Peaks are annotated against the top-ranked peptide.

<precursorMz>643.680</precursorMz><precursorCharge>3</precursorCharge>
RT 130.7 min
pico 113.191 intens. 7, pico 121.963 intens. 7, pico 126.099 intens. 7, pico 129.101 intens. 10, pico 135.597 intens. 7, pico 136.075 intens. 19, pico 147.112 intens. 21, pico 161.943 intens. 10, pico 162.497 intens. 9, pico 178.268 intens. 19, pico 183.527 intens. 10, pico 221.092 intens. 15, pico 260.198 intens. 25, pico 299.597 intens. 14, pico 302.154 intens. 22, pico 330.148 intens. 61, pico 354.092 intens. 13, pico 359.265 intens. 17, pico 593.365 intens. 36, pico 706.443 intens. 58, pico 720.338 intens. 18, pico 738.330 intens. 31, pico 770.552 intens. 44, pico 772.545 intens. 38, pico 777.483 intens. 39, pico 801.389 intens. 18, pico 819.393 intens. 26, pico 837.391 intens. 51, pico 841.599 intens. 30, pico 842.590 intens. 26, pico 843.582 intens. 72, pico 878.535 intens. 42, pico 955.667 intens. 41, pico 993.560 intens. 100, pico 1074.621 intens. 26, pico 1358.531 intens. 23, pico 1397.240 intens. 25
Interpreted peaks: 129.101 is y1-18, 136.075 is Y immonium, 147.112 is y1, 221.092 is b2, 260.198 is y2, 359.265 is y3, 593.365 is y5, 706.443 is y6, 738.330 is b7, 777.483 is y7, 819.393 is b8-18, 837.391 is b8, 878.535 is y8, 993.560 is y9, 1074.621 is y10-18
Best match: YGLTSTDVVDTALSFVIK
Match probability: 0.99
PTMs: none; Monoisotopic mass: 1928.0143 Da; Share of listed intensity explained: 50%; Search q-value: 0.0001; Source protein: Adenylosuccinate lyase (purB, Q99SX9); Termini: one end was not made by the enzyme; Stretches of unproven order: Y1-G2, L3-D7, S14-F15

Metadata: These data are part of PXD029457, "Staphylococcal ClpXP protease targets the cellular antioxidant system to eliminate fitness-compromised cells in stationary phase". Source organism: Staphylococcus aureus. Enzyme: trypsin. Acquired on Orbitrap Fusion Lumos.